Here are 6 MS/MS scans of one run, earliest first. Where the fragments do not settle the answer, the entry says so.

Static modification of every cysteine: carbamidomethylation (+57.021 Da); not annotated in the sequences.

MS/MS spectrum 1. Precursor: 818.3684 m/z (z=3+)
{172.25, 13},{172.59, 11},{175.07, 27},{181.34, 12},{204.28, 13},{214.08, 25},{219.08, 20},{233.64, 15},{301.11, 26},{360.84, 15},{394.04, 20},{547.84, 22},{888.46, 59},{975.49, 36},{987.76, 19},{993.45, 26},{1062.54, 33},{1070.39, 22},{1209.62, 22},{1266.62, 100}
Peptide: SSGSMSGGFGSSRGFSSGGGGGGGSVRK with an M+2 precursor
Reliability: 0.60
Alternatives: n/a
Interpreted peaks:
175.07  b2
214.08  b3-H2O
219.08  SM internal
301.11  b4-H2O
888.46  y11
975.49  y12
1062.54  y13
1209.62  y14
1266.62  y15

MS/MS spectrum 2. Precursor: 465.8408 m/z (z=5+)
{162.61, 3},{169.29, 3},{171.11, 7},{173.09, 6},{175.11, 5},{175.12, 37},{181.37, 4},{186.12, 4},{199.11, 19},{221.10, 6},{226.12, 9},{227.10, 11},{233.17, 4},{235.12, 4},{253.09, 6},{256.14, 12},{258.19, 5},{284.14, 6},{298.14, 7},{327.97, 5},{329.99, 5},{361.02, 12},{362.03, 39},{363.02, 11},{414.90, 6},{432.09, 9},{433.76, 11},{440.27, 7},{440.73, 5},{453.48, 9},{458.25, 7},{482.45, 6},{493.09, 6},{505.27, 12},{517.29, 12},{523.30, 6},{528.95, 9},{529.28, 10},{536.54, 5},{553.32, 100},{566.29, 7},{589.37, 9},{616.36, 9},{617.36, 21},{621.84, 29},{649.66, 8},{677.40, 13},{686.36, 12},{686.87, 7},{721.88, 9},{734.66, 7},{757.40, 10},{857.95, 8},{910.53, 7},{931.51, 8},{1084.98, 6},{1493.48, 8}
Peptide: AGPWTPEAAAEHPEAVRQLHR with an M+2 precursor
Reliability: 0.90
Alternatives: n/a
Chemical formula: C102H155N33O30
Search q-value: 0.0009
Protein: Betaine--homocysteine S-methyltransferase 1 (bhmt, A0A1S3LST5)
Interpreted peaks:
175.12  y1
226.12  b3
298.14  PEA internal
414.90  y10^3+
440.27  y7^2+
505.27  y13^3+
528.95  y14^3+
529.28  y14^3+ isotope
553.32  y4
621.84  y10^2+
686.36  y11^2+
721.88  y12^2+
757.40  y13^2+

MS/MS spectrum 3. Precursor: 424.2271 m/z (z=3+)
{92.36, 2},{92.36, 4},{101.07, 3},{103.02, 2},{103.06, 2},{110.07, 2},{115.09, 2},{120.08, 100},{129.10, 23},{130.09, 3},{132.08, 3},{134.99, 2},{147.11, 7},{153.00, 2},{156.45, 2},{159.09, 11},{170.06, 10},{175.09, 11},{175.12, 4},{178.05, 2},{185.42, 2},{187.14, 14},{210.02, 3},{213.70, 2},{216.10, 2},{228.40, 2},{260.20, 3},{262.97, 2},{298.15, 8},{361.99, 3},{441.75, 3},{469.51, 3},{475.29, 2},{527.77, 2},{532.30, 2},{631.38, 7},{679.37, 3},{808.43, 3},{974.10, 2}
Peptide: FWKEFGTNIK with an M+1 precursor
Reliability: 0.95
Alternatives: n/a
Chemical formula: C62H88N14O15
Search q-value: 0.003
Interpreted peaks:
120.08  imm F
129.10  y1-H2O
130.09  y1-NH3
147.11  y1
159.09  imm W
216.10  TN internal
260.20  y2
475.29  y4
532.30  y5
679.37  y6
808.43  y7

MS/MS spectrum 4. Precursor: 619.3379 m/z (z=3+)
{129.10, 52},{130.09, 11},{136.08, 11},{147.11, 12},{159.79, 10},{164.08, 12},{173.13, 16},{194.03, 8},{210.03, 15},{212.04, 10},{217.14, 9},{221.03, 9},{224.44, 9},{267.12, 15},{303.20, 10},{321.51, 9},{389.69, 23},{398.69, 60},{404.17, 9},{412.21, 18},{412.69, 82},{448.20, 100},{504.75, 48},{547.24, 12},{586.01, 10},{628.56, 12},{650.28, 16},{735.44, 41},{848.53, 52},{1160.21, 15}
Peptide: N(+0.98)GQTREHALLAFTLGVK
Reliability: 0.75
Alternatives: NGQ(+0.98)TREHALLAFTLGVK (0.05)
Interpreted peaks, assuming the first:
129.10  y1-H2O
130.09  y1-NH3
147.11  y1
303.20  y3
404.17  b7-NH3^2+
412.69  b7^2+
448.20  b8^2+
504.75  b9^2+
735.44  y7
848.53  y8

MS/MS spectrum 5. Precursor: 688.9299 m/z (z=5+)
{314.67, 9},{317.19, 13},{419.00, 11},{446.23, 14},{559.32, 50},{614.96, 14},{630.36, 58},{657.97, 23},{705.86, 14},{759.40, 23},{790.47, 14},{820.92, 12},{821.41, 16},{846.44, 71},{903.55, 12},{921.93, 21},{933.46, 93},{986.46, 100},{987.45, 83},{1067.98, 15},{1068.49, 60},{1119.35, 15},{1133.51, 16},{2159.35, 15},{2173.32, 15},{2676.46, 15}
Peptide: KARVDEFPLCGHMVSDEYEQLSSEALEAAR with an M+3 precursor
Reliability: 0.90
Alternatives: n/a
Chemical formula: C146H229N41O51S2
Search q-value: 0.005
Protein: 60S ribosomal protein L10 (RL10, C0H7L1)
Interpreted peaks:
317.19  y3
446.23  y4
559.32  y5
614.96  b16^3+
630.36  y6
657.97  b17^3+
705.86  b12^2+
759.40  y7
846.44  b7
921.93  b16^2+
933.46  y9
986.46  b17^2+
1067.98  b18^2+
1068.49  b18^2+ isotope

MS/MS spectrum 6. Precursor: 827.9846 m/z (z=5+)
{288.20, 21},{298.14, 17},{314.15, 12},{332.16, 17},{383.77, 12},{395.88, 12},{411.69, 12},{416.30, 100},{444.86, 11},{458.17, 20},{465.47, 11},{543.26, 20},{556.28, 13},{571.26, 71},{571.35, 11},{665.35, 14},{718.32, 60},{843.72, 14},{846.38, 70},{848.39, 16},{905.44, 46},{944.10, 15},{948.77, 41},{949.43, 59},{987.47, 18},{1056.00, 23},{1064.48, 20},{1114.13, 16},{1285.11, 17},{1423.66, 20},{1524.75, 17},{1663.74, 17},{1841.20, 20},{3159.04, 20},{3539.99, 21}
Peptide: CPEALFQPSFLGMESCGIHETTYN(+0.98)SIMKCDVDIRK with an M+1 precursor
Reliability: 0.35
Alternatives: CPEALFQPSFLGMESCGIHETTYNSIMKCDVDIRK with an M+2 precursor (0.15); CPEALFQPSFLGM(+15.99)ESCGIHETTFNSIMKCDVDIRK with an M+2 precursor (0.05)
Interpreted peaks, assuming the first:
298.14  PEA internal
314.15  PSF-H2O internal
332.16  PSF internal
416.30  y3
458.17  b4
543.26  a5
571.26  b5
718.32  b6
846.38  b7
905.44  y7
987.47  y16^2+
1056.00  y17^2+

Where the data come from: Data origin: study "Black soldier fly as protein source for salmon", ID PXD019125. Species sampled: Salmo salar. Digested with trypsin. Fragment spectra were generated by HCD and measured on Q Exactive.